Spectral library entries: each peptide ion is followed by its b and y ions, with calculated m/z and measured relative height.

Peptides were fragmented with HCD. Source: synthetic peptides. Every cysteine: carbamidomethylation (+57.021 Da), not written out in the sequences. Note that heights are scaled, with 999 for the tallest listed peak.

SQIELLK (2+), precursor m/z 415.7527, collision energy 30
(147.113;232) <y1>
(216.098;553) <b2>
(260.197;181) <y2>
(329.182;38) <b3>
(372.237;19) <y6²⁺>
(373.281;138) <y3>
(458.225;27) <b4>
(502.324;256) <y4>
(615.408;999) <y5>
(743.466;47) <y6>

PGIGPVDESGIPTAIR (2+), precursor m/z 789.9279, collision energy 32
(155.081;896) <b2>
(175.119;350) <y1>
(268.166;416) <b3>
(288.203;111) <y2>
(325.187;392) <b4>
(521.308;115) <b6>
(557.341;999) <y5>
(627.838;180) <y12²⁺>
(636.335;185) <b7>
(656.349;192) <y13²⁺>
(727.446;241) <y7>
(814.478;391) <y8>
(943.521;518) <y9>
(1058.548;518) <y10>
(1157.616;147) <y11>
(1254.669;575) <y12>
(1311.690;789) <y13>

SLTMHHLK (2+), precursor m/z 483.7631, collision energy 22
(147.113;290) <y1>
(201.123;368) <b2>
(260.197;152) <y2>
(302.171;169) <b3>
(333.181;28) <y5²⁺>
(383.705;615) <y6²⁺>
(397.256;174) <y3>
(410.710;95) <b7²⁺>
(534.315;244) <y4>
(570.270;90) <b5>
(665.355;256) <y5>
(707.329;174) <b6>
(766.403;999) <y6>
(820.413;243) <b7>

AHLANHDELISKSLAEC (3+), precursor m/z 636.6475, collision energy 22
(179.048;999) <y1>
(209.103;671) <b2>
(308.091;214) <y2>
(322.187;204) <b3>
(322.667;83) <b6²⁺>
(379.128;135) <y3>
(380.180;339) <b7²⁺>
(393.224;32) <b4>
(397.689;6) <y7²⁺>
(444.702;723) <b8²⁺>
(454.231;28) <y8²⁺>
(492.212;22) <y4>
(501.244;879) <b9²⁺>
(507.267;39) <b5>
(510.773;11) <y9²⁺>
(557.786;295) <b10²⁺>
(579.244;56) <y5>
(601.302;101) <b11²⁺>
(644.326;54) <b6>
(665.349;63) <b12²⁺>
(701.338;36) <y12²⁺>
(707.339;102) <y6>
(708.865;75) <b13²⁺>
(758.359;29) <y13²⁺>
(759.353;44) <b7>
(765.407;146) <b14²⁺>
(793.878;179) <y14²⁺>
(794.371;751) <y7>
(800.926;306) <b15²⁺>
(850.420;654) <y15²⁺>
(865.447;527) <b16²⁺>
(888.396;84) <b8>
(907.455;350) <y8>
(918.949;9) <y16²⁺>
(1001.480;165) <b9>
(1020.539;127) <y9>
(1114.564;164) <b10>
(1149.582;85) <y10>
(1201.596;29) <b11>
(1264.609;41) <y11>

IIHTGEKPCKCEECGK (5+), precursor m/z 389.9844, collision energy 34
(147.113;256) <y1>
(182.621;10) <b3²⁺>
(204.134;511) <y2>
(364.165;687) <y3>
(364.234;46) <b3>
(389.825;279) <y9³⁺>
(391.644;26) <y6²⁺>
(432.523;21) <y10³⁺>
(455.691;87) <y7²⁺>
(475.537;18) <y11³⁺>
(493.208;291) <y4>
(494.544;87) <y12³⁺>
(528.227;167) <y13³⁺>
(535.707;347) <y8²⁺>
(573.913;108) <y14³⁺>
(584.233;999) <y9²⁺>
(622.250;298) <y5>
(648.281;221) <y10²⁺>
(712.802;46) <y11²⁺>
(741.313;239) <y12²⁺>
(782.281;520) <y6>
(791.837;89) <y13²⁺>
(910.376;251) <y7>
(1070.406;145) <y8>
(1167.459;261) <y9>